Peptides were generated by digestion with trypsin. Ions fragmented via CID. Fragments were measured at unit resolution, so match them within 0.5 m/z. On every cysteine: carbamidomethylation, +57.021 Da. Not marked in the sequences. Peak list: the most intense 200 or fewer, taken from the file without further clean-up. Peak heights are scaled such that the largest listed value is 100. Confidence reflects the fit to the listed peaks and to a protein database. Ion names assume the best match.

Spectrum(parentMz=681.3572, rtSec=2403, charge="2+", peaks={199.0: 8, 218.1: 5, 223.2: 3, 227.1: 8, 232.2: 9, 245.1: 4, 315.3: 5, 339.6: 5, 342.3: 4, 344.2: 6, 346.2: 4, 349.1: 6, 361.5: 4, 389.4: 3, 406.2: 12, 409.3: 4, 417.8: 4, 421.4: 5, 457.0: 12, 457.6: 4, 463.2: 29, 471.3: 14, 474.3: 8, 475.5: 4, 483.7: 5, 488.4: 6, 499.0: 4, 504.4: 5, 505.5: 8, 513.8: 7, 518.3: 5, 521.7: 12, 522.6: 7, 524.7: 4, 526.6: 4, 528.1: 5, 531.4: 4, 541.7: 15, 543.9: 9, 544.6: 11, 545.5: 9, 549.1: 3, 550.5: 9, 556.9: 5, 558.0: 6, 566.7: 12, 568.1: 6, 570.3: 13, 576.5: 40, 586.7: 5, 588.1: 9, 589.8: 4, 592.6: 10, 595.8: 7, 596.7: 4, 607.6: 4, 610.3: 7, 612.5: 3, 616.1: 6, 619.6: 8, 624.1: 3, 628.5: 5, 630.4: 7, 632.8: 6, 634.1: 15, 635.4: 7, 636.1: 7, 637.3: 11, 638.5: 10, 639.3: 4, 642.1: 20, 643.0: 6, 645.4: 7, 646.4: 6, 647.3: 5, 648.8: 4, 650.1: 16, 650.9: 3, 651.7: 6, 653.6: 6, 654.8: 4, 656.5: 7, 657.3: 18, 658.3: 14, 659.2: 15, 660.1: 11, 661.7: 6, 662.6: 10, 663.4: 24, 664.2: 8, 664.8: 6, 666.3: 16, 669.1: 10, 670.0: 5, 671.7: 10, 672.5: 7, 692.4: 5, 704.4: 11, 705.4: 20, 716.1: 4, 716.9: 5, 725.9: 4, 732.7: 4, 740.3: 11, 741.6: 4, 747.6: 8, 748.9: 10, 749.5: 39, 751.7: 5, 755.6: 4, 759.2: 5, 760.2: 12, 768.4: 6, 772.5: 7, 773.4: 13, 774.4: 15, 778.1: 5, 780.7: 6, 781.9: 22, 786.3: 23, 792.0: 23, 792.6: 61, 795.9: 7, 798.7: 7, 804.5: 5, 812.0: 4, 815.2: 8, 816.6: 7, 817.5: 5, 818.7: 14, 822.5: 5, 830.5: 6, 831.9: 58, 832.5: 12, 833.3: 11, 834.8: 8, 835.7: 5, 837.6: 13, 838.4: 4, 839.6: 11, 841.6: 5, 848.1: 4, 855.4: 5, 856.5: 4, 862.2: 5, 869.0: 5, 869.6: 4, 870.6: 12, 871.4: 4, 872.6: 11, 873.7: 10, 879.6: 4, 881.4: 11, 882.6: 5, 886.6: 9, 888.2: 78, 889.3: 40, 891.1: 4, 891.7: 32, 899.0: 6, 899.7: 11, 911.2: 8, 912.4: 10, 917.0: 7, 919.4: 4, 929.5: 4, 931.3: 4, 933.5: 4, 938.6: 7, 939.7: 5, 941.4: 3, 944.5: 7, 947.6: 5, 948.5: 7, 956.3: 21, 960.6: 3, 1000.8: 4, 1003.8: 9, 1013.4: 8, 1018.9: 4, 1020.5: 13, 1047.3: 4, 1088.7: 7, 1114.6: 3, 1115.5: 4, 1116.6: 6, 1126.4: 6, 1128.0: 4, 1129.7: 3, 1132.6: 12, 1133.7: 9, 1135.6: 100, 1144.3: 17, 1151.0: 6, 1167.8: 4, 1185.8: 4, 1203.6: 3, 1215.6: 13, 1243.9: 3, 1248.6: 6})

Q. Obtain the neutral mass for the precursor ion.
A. It is 1360.700 Da, since (m/z − 1.00728) × 2 gives that value.

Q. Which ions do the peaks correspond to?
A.
y2	218.1
y3	349.1
y4	406.2
y5	463.2
y6	576.5
y7	705.4
y8	792.6
y9	891.7
y10	1020.5
y11	1135.6
y12	1248.6
b2	227.1
b3	342.3
b4	471.3
b5	570.3
b6	657.3
b7	786.3
b9	956.3
b10	1013.4
b12	1215.6
y8-H2O	774.4
b7-H2O	768.4
b8-H2O	881.4

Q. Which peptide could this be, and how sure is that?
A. IIDEVSELGGMAK
Est. probability: 0.99

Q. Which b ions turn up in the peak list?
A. b2, b3, b4, b5, b6, b7, b9, b10 and b12.

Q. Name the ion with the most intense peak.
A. m/z 1135.6 is y11: the last 11 residues (DEVSELGGMAK), charge 1+.

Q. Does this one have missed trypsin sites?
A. The peptide contains none.